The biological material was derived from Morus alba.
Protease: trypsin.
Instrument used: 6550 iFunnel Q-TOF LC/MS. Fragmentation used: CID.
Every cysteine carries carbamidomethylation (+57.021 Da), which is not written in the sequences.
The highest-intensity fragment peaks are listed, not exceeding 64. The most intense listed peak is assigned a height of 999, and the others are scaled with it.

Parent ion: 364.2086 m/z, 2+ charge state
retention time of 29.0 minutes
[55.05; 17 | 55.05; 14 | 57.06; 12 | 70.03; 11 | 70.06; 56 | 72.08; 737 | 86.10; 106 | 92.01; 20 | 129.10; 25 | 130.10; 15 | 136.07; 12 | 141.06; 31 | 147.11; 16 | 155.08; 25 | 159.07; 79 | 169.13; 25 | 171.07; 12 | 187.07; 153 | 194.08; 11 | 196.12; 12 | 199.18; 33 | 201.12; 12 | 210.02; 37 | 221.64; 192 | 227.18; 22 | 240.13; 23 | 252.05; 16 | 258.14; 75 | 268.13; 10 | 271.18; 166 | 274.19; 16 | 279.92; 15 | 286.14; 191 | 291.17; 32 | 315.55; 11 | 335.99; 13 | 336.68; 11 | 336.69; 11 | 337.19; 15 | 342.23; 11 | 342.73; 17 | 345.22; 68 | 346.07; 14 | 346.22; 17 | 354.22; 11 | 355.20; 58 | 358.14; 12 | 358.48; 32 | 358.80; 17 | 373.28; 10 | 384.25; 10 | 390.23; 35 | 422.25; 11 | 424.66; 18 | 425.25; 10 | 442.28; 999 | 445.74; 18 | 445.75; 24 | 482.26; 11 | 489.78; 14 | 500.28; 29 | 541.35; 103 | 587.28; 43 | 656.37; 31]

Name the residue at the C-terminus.
That is arginine (R).

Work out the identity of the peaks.
immonium P (70.06), immonium V (72.08), immonium L/I (86.10), a(2) (159.07), b(2) (187.07), y(4)(2+) (221.64), a(3) (258.14), b(3)-H2O (268.13), y(5)(2+) (271.18), b(3) (286.14), y(3) (345.22), precursor-H2O(2+) (355.20), y(4)-NH3 (425.25), y(4) (442.28), y(5) (541.35), y(6) (656.37)

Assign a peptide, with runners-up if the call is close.
- ADVPGLR (confidence 0.90)